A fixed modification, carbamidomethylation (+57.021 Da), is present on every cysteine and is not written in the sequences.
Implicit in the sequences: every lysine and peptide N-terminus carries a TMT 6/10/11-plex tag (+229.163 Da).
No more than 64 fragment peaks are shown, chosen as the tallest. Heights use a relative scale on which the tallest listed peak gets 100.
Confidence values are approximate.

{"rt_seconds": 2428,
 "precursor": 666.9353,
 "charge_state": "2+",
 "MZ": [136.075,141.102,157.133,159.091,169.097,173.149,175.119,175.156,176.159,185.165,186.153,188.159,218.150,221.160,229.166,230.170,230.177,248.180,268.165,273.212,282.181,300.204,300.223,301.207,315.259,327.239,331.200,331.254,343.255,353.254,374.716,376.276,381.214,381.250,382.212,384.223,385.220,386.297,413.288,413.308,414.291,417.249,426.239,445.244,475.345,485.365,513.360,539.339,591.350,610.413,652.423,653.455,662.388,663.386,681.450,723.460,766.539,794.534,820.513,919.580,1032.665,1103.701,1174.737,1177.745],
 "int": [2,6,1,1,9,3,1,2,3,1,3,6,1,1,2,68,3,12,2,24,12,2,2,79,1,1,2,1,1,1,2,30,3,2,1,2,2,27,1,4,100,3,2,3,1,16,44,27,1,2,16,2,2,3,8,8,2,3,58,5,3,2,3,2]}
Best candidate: ALVPALYK
Posterior probability: 0.99
Modified residues: only the fixed ones
Calculated mass: 1331.8583 Da
Bond coverage: 7 of 7
Residues whose order the peaks leave open: none
Annotation: 136.075 is imm(Y) | 141.102 is internal-PA-CO | 169.097 is internal-PA | 230.170 is tag ion | 268.165 is internal-VPA | 273.212 is a1 | 282.181 is internal-PAL | 301.207 is b1 | 376.276 is y1 | 381.250 is internal-LVPA | 386.297 is a2 | 414.291 is b2 | 445.244 is internal-PALY | 485.365 is a3 | 513.360 is b3 | 539.339 is y2 | 610.413 is b4 | 652.423 is y3 | 653.455 is a5 | 681.450 is b5 | 723.460 is y4 | 766.539 is a6 | 794.534 is b6 | 820.513 is y5 | 919.580 is y6 | 1032.665 is y7

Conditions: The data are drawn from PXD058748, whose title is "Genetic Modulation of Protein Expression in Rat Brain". Source species: Rattus norvegicus. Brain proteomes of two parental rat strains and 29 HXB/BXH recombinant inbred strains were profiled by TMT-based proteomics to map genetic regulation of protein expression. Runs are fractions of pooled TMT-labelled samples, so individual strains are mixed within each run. The sample: material: whole brain. Protein cleavage by trypsin. Acquisition details: instrument Orbitrap Fusion, fragmentation HCD.